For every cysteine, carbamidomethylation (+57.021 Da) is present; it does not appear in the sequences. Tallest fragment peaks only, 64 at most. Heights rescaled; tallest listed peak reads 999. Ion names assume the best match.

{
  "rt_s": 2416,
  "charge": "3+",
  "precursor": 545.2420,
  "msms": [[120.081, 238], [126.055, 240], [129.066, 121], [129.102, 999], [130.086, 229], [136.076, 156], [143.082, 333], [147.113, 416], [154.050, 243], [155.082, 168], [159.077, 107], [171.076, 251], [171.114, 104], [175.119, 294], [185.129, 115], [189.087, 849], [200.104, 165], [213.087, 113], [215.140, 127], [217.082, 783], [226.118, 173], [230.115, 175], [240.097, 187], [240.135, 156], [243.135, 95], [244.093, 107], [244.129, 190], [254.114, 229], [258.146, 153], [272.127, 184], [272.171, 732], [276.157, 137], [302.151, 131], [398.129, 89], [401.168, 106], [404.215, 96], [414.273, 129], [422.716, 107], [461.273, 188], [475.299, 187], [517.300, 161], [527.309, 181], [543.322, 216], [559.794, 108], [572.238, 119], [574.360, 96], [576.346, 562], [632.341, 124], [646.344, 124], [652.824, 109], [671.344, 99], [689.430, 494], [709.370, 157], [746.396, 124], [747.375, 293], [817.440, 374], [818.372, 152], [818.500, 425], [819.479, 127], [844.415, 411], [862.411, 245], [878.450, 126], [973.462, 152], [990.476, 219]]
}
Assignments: 147.113 = y1, 632.341 = y6, 747.375 = y7, 844.415 = y8, 422.716 = y8++, 572.238 = b5, 129.102 = y1-H2O, 130.086 = y1-NH3, 258.146 = y2-NH3, 240.097 = b2-H2O, 129.066 = a1, 230.115 = a2
Peptide: [+42.0106]-NTDQASMPDNTAAQK, probability 35%
Measured neutral mass: 1632.704 Da

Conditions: The material is from Mus musculus. The sample: material: whole brain lysate immunoprecipitate; treatment: anti-Gαo IP, GTPγS; dose: 100 µM nucleotide; extract: gel plug in-gel tryptic digest. Proteins were proteolysed with trypsin. The spectra come from Q Exactive Plus, and fragmentation was by HCD.